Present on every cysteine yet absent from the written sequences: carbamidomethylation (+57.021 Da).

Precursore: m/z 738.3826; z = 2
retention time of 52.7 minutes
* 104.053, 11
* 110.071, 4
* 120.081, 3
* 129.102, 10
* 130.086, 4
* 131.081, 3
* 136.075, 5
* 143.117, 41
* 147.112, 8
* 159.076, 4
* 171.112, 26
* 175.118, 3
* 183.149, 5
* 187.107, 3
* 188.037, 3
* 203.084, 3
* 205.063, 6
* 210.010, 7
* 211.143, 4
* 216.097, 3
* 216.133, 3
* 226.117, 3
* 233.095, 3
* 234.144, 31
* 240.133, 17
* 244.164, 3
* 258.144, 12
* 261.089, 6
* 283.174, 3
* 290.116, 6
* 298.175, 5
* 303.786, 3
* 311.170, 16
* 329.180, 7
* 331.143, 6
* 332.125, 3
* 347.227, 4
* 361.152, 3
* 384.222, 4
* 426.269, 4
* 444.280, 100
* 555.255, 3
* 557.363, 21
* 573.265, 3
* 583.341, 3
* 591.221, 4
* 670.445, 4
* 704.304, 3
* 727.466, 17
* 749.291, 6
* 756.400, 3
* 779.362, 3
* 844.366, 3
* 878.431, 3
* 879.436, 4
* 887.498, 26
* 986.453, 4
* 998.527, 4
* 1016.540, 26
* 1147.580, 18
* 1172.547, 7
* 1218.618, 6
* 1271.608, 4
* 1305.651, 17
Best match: AVSAMECGLLPISK
Reliability: very strong, 99%
Competing matches: none close
Mods: only the fixed ones; Theoretical neutral mass: 1474.7524 Da; Precursor mass error: -1.2 ppm; Bond coverage: 12 of 13; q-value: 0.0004; Measured neutral mass: 1474.751 Da
Fragment annotation:
y4: 444.28
a2: 143.12
y2: 234.14
y8: 887.50
b2: 171.11
y9: 1016.54
y5: 557.36
y10: 1147.58
y12: 1305.65
y7: 727.47
b3-H2O: 240.13
b4-H2O: 311.17
b3: 258.14
immonium M: 104.05
y1-H2O: 129.10
y1: 147.11
b4: 329.18
int. ME: 261.09
int. CGL: 331.14
y11: 1218.62
b7: 749.29
int. SAM: 290.12
int. LP-CO: 183.15
int. PIS: 298.18
y3: 347.23
int. LP: 211.14
int. SA: 159.08
y1-NH3: 130.09
y4-H2O: 426.27
y6: 670.45
y9-H2O: 998.53
int. SA-CO: 131.08
int. VS: 187.11
int. AM: 203.08
y2-H2O: 216.13
int. AME: 332.13
int. ME-CO: 233.10

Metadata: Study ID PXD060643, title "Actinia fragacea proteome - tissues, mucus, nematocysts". Taxon: Actinia fragacea. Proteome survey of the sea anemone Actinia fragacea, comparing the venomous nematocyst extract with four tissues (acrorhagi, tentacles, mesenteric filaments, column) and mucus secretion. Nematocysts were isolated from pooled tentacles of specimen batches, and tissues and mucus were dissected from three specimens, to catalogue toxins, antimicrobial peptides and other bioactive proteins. Conditions of this sample: extract: SDT buffer protein extract, trypsin digest. Digestion enzyme: trypsin. Instrument used: Q Exactive HF. Fragmentation used: HCD.